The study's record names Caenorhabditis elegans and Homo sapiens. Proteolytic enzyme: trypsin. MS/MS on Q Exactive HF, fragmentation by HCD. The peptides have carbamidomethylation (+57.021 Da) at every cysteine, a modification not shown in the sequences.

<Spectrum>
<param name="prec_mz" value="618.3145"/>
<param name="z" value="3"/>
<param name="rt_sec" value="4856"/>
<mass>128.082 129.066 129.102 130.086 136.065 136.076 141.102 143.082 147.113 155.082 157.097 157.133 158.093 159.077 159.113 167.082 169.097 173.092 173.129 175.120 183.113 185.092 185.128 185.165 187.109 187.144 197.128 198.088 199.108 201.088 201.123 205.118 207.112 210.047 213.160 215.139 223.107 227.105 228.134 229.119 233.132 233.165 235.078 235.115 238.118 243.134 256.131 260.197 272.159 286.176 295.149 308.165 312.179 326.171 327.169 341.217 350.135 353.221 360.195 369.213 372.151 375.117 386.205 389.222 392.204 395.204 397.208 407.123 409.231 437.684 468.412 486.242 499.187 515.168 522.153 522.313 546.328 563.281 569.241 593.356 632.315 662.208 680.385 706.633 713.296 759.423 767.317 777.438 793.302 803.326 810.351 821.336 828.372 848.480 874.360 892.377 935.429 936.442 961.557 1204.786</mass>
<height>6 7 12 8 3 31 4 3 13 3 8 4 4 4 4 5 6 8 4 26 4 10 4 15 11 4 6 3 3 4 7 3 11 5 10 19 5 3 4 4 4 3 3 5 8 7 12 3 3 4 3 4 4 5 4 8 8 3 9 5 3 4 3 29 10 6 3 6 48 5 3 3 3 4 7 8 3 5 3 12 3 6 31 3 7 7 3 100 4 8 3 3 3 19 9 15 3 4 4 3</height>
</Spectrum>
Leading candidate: LVM[+15.9949]SGDDSALAPSAIPHR
How sure: almost certain
Mods: oxidation on M3 | Formula: C78H129N23O27S | Mass error: +3.7 ppm | Intensity explained: 59% | Bonds covered: 12 of 17 | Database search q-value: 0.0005 | Species: Caenorhabditis elegans | Stretches of unproven order: L1-V2, S4-S8
Annotated peaks: {"175.120": "y1", "312.179": "y2", "409.231": "y3", "205.118": "y3^2", "522.313": "y4", "593.356": "y5", "680.385": "y6", "777.438": "y7", "389.222": "y7^2", "848.480": "y8", "961.557": "y9", "213.160": "b2", "360.195": "b3", "821.336": "b8", "892.377": "b9", "158.093": "y1-NH3", "295.149": "y2-NH3", "392.204": "y3-NH3", "759.423": "y7-H2O", "486.242": "b5-H2O", "803.326": "b8-H2O", "828.372": "b9-CH4SO", "874.360": "b9-H2O", "185.165": "a2", "141.102": "int(AP-CO)", "157.097": "int(PS-CO)", "157.133": "int(AL-CO)", "159.077": "int(SA)", "167.082": "int(PS-H2O)", "169.097": "int(AP)", "185.092": "int(PS)", "185.128": "int(AL)", "238.118": "int(APS-H2O)", "256.131": "int(APS)", "272.159": "int(SAL)", "327.169": "int(APSA)", "353.221": "int(ALAP)", "369.213": "int(LAPS)", "375.117": "int(SGDD)", "407.123": "int(M[+15.9949]SGD)"}